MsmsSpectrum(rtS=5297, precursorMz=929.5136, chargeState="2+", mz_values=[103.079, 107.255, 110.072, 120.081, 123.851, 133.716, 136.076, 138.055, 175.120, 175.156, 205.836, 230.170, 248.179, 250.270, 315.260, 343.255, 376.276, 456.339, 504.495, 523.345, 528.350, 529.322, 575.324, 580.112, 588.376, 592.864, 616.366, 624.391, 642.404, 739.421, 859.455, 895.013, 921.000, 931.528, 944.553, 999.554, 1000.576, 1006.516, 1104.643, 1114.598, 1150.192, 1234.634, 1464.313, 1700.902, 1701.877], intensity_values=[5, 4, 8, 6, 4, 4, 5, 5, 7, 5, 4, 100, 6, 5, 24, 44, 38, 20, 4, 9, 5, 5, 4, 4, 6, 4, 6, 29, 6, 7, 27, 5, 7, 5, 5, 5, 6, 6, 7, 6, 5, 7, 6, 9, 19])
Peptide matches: {"[+229.1629]-LLC[+57.0215]GADFLDTFK[+229.1629]": "confident"}
Mods: a TMT 6/10/11-plex tag on the N-terminus, carbamidomethylation on C3 and a TMT 6/10/11-plex tag on K12 | Chemical formula: C80[13C]8H138N16[15N]2O23S | Calculated mass: 1857.0112 Da | Precursor error: +0.8 ppm | Share of listed intensity explained: 67% | Cleavages seen: 10 of 11 | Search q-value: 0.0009
Ions assigned:
120.08: Imm-F
230.17: whole tag
315.26: a(1)
343.26: b(1)
376.28: y(1)
456.34: b(2)
523.35: y(2)
588.38: a(3)
616.37: b(3)
624.39: y(3)
739.42: y(4)
859.46: b(6)
921.00: parent-NH3^2
1006.52: b(7)
1114.60: y(7)
1234.63: b(9)

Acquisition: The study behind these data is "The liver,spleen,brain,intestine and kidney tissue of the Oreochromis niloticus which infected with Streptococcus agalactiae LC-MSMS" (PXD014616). Taxonomy: Oreochromis niloticus niloticus. Sample conditions: fraction: 5. Protease: trypsin. The instrument was Q Exactive, and the fragmentation method was HCD.